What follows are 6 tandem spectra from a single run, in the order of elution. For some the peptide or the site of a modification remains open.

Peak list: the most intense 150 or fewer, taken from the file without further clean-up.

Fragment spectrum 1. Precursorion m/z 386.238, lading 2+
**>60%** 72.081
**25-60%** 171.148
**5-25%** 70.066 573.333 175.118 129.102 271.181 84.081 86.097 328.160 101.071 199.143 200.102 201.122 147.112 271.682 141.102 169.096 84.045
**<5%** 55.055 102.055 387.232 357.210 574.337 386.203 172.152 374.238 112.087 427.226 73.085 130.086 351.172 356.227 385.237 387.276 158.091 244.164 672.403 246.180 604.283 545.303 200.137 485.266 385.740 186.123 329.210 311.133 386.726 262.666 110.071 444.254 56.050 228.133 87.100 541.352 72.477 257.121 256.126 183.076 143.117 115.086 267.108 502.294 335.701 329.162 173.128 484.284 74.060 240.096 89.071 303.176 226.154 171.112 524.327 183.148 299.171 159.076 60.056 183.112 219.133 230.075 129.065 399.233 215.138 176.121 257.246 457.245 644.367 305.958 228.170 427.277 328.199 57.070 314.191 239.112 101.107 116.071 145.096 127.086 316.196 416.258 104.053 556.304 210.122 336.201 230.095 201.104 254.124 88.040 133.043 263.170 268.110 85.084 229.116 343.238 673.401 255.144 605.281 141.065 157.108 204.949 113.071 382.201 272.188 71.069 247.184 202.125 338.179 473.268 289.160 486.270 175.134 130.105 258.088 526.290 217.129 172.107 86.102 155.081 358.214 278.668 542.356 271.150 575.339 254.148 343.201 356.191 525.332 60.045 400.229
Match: VVAQQVK
Estimated confidence: 0.98
Alternative assignments: none found
Calculated monoisotopic mass: 770.4650 Da | Intensity explained: 59% | Cleavages seen: 6 of 6 | Protein: Uncharacterized protein (NITMOv2_2253, A0A0K2GCS9) | Taxon: Nitrospira moscoviensis | Precursor neutral mass: 770.461 Da
Fragment annotation:
mz,ion
72.081,imm(V)
171.148,a2
573.333,y5
129.102,y1-H2O
84.081,imm(K-NH3)
328.160,internal-AQQ
101.071,imm(Q)
199.143,b2
200.102,internal-AQ
147.112,y1
84.045,imm(Q-NH3)
357.210,y3-NH3
574.337,y5 iso1
172.152,a2 iso1
374.238,y3
427.226,internal-VAQQ
73.085,imm(V) iso1
130.086,y1-NH3
356.227,y3-H2O
672.403,y6
246.180,y2
200.137,internal-QV-CO
485.266,y4-NH3
228.133,internal-QV
257.121,internal-QQ
143.117,internal-VA-CO
502.294,y4
329.162,internal-AQQ iso1
484.284,y4-H2O
171.112,internal-VA
299.171,internal-VAQ
228.170,y2-H2O
101.107,imm(K)
556.304,y5-NH3
201.104,internal-AQ iso1
85.084,imm(K-NH3) iso1
673.401,y6 iso1
247.184,y2 iso1
486.270,y4-NH3 iso1
130.105,y1-H2O iso1
526.290,b5
172.107,internal-AQ-CO
358.214,y3-NH3 iso1
575.339,y5 iso2
356.191,internal-QQV

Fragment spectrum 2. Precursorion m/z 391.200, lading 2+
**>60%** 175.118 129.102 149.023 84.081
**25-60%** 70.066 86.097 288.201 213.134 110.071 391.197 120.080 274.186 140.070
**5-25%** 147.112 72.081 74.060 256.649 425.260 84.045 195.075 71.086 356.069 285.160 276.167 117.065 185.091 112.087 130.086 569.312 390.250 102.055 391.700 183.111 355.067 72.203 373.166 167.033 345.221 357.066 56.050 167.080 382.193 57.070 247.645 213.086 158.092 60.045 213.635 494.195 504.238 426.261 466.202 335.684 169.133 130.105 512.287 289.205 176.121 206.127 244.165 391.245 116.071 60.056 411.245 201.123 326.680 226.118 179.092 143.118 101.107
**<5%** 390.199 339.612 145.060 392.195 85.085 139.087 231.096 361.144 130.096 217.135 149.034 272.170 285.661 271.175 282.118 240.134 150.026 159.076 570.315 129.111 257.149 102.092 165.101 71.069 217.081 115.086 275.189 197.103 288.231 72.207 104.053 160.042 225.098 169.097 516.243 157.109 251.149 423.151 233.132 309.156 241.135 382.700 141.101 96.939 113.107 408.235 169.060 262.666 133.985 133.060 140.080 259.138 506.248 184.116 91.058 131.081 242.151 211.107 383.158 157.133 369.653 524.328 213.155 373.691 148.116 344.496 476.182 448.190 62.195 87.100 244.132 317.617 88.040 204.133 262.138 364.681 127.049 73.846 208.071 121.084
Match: [Gln->pyro-Glu]-QTGSHLR
Estimated confidence: 0.95
Alternative assignments: none found
Calculated monoisotopic mass: 780.3879 Da | Intensity explained: 38% | Cleavages seen: 6 of 6 | Protein: YcfA family protein (NITMOv2_3350, A0A0K2GGJ1) | Taxon: Nitrospira moscoviensis | Precursor neutral mass: 780.385 Da
Fragment annotation:
mz,ion
175.118,y1
86.097,imm(L/I)
288.201,y2
110.071,imm(H)
391.197,parent++
74.060,imm(T)
256.649,y4++
425.260,y3
84.045,a1
195.075,b2-H2O
285.160,y5++
185.091,a2
112.087,imm(R-NH3)
569.312,y5
391.700,parent++ iso1
382.193,parent-H2O++
247.645,y4-H2O++
213.086,b2
158.092,y1-NH3
60.045,imm(S)
494.195,b5
426.261,y3 iso1
466.202,a5
335.684,y6++
512.287,y4
289.205,y2 iso1
176.121,y1 iso1
326.680,y6-H2O++
285.661,y5++ iso1
271.175,y2-NH3
282.118,internal-GSH
570.315,y5 iso1
129.111,imm(R)
257.149,y4++ iso1
157.109,y1-H2O
408.235,y3-NH3
476.182,b5-H2O
87.100,imm(L/I) iso1

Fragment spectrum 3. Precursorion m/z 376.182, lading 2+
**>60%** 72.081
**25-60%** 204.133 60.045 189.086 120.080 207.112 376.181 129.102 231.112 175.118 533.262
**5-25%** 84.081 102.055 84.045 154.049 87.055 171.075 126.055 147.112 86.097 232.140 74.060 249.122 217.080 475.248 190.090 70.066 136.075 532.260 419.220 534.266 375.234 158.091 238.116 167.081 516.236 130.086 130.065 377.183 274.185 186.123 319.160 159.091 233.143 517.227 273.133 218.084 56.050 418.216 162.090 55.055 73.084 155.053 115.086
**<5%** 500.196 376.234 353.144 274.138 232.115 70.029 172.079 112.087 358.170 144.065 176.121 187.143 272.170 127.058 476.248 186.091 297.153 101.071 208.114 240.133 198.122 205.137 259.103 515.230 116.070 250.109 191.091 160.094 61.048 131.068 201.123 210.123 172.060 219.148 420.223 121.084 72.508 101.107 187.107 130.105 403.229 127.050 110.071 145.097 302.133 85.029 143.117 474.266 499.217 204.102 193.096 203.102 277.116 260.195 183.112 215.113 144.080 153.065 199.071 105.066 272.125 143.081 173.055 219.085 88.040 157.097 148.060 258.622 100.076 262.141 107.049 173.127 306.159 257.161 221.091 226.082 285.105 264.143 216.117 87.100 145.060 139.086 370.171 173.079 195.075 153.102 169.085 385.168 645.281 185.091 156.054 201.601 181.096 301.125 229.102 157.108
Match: EFVGDGK
Estimated confidence: 0.55
Alternative assignments: none found
Precursor neutral mass: 750.349 Da
Fragment annotation:
mz,ion
72.081,imm(V)
204.133,y2
120.080,imm(F)
376.181,parent++
129.102,y1-H2O
84.081,imm(K-NH3)
102.055,a1
84.045,imm(E-H2O)
147.112,y1
249.122,a2
475.248,y5
130.086,y1-NH3
186.123,y2-H2O
319.160,y3
73.084,imm(V) iso1
358.170,y4-H2O
476.248,y5 iso1
205.137,y2 iso1
259.103,b2-H2O
121.084,imm(F) iso1
101.107,imm(K)
187.107,y2-NH3
130.105,y1-H2O iso1
302.133,y3-NH3
277.116,b2
272.125,internal-VGD
88.040,imm(D)

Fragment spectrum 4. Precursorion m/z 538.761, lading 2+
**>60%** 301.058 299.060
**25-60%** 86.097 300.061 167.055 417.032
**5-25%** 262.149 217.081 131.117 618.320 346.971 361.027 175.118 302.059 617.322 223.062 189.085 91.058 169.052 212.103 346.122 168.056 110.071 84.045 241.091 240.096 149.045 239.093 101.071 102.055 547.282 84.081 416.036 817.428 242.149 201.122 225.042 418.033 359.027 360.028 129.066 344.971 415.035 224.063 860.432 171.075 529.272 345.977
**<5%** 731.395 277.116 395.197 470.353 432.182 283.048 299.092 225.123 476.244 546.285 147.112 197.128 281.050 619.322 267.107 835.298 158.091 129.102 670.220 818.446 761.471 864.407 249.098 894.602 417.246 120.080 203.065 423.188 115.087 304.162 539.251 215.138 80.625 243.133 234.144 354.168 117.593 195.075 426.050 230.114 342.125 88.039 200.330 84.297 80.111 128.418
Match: SEELAAVDSR
Estimated confidence: 0.90
Alternative assignments: none found
Calculated monoisotopic mass: 1075.5146 Da | Intensity explained: 23% | Cleavages seen: 7 of 9 | Protein: Chromosome partition protein Smc (smc, A0A0K2G869) | Taxon: Nitrospira moscoviensis | Precursor neutral mass: 1075.507 Da
Fragment annotation:
mz,ion
86.097,imm(L/I)
262.149,y2
217.081,b2
618.320,y6
175.118,y1
189.085,a2
346.122,b3
84.045,imm(E-H2O)
102.055,imm(E)
547.282,y5
242.149,internal-AAV
529.272,y5-H2O
731.395,y7
476.244,y4
619.322,y6 iso1
158.091,y1-NH3
88.039,imm(D)

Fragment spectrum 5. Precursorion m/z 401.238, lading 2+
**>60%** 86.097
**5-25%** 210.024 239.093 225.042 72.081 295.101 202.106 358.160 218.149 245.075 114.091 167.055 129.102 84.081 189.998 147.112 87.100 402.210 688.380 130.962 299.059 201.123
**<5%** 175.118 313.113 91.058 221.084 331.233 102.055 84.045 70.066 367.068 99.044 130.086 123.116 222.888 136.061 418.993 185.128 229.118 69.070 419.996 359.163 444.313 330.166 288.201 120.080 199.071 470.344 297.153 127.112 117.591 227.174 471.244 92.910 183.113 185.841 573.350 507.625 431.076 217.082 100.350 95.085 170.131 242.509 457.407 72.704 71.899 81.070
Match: none found
Precursor neutral mass: 800.461 Da

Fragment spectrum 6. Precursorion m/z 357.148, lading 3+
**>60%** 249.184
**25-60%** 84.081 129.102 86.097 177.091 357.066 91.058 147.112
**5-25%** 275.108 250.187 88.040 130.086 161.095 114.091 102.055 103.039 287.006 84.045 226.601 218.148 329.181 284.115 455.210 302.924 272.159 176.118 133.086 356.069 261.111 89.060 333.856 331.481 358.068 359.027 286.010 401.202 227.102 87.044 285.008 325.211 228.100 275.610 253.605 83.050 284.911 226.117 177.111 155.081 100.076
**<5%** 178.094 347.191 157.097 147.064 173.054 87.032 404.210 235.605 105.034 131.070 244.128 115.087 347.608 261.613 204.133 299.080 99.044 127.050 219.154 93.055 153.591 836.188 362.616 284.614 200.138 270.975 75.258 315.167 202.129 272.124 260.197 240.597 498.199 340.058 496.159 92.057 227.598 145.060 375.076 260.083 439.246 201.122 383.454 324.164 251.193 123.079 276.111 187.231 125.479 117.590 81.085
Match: no peptide assigned
Precursor neutral mass: 1068.422 Da

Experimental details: The sample is from Nitrospira moscoviensis. Sample details: run type: fraction series; strain: M-1; genome: NZ_CP011801.1; material: cells; medium: NOB mineral salts medium with nitrite; setting: membrane bioreactor, steady state; extract: soluble protein fraction, high pH reversed-phase fractionated; fraction: high pH fraction 1. The peptides result from digestion with trypsin. The spectra were recorded on Q Exactive.